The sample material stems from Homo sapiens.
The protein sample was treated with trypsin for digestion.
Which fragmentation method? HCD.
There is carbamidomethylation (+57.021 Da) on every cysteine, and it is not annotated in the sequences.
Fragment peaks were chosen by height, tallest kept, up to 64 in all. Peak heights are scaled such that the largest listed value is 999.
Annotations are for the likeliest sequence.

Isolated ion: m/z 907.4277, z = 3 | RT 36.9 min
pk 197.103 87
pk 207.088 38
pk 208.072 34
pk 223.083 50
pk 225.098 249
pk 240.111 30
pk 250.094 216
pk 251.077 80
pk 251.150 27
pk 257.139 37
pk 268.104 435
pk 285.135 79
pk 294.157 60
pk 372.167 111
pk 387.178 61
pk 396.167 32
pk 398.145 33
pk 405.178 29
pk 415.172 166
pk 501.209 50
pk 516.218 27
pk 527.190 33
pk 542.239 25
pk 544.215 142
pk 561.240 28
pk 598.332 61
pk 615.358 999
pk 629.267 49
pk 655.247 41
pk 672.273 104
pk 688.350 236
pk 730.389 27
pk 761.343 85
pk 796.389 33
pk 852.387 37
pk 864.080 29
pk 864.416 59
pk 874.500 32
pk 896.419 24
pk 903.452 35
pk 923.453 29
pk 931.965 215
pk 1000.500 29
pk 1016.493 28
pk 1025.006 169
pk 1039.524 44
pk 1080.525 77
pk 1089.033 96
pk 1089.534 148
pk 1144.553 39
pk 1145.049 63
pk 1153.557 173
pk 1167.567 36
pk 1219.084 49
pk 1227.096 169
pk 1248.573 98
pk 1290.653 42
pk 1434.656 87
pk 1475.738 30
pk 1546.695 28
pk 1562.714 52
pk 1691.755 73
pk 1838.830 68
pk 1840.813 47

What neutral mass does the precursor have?
Neutral mass = 3 × (m/z − 1.00728) = 2719.261 Da.

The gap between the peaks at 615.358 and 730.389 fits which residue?
The residue mass of aspartate (D) is 115.027, which matches the gap of 115.031.

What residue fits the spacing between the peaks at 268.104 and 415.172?
With a residue mass of 147.068, phenylalanine (F) matches the gap of 147.068.

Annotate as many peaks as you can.
615.36 [y5], 730.39 [y6 +D], 688.35 [y11^2+], 796.39 [y13^2+ +TD], 903.45 [y15^2+ +TL], 931.97 [y16^2+ +G], 1025.01 [y17^2+ +W], 1089.03 [y18^2+ +Q], 1153.56 [y19^2+ +E], 1227.10 [y20^2+ +F], 864.08 [y21^3+ +H], 268.10 [b2 +(+43.01)-SH], 415.17 [b3 +F], 544.22 [b4 +E], 672.27 [b5 +Q], 598.33 [y5-NH3], 1000.50 [y8-NH3], 923.45 [y16-NH3^2+], 1016.49 [y17-NH3^2+], 1080.53 [y18-NH3^2+], 1144.55 [y19-H2O^2+], 1145.05 [y19-NH3^2+], 250.09 [b2-H2O], 655.25 [b5-NH3], 240.11 [a2], 387.18 [a3], 516.22 [a4], 257.14 [internal HF-CO], 285.14 [internal HF], 372.17 [internal QWG], 405.18 [internal FEQ], 501.21 [internal EQWG], 542.24 [internal HFEQ], 864.42 [y21^3+ 13C], 1089.53 [y18^2+ 13C]

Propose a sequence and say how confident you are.
(+43.01)-SHFEQWGTLTDCVVMRDPNTKR (confidence 99%)